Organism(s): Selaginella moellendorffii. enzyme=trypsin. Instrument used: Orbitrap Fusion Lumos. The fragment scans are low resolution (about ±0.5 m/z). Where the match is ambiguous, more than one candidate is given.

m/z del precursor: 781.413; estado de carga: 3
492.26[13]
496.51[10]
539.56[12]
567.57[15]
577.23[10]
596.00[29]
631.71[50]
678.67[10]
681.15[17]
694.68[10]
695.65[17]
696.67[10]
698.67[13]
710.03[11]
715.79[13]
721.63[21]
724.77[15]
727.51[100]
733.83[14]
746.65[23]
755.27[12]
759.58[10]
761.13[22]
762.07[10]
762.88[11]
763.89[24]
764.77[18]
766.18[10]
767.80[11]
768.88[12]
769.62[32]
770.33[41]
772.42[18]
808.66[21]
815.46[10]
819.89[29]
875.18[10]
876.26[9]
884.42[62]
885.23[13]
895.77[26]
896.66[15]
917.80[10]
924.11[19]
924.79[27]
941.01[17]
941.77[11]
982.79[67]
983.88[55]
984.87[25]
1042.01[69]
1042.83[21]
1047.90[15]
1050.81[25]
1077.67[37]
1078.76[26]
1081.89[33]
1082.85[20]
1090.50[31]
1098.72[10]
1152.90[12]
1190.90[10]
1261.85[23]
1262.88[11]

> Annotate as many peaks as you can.
m/z 727.51: y(21)(3+)
m/z 1042.01: y(20)(2+)
m/z 982.79: y(9)
m/z 884.42: y(17)(2+)
m/z 631.71: b(12)(2+)
m/z 1077.67: b(10)
m/z 1081.89: y(10)
m/z 1090.50: y(21)(2+)
m/z 596.00: b(11)(2+)
m/z 819.89: y(16)(2+)
m/z 895.77: y(8)
m/z 1078.76: b(10) 13C
m/z 1261.85: b(12)
m/z 808.66: y(7)
m/z 1082.85: y(10) 13C
m/z 924.11: b(18)(2+)
m/z 695.65: y(6)
m/z 941.01: y(18)(2+)
m/z 681.15: b(13)(2+)
m/z 724.77: b(14)(2+) or y(14)-18(2+)
m/z 896.66: y(8) 13C
m/z 567.57: y(5)
m/z 733.83: y(14)(2+)
m/z 1152.90: y(11)
m/z 1262.88: b(12) 13C
m/z 1098.72: b(21)(2+)
m/z 577.23: y(11)(2+)
m/z 696.67: y(6) 13C
m/z 496.51: y(4)

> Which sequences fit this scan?
YPDSLETAAELAVSSLQAVLHK (confidence 99%)

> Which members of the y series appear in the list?
y4, y5, y6, y7, y8, y9, y10, y11, y14, y16, y17, y18, y20 and y21.

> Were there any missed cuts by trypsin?
The peptide contains none.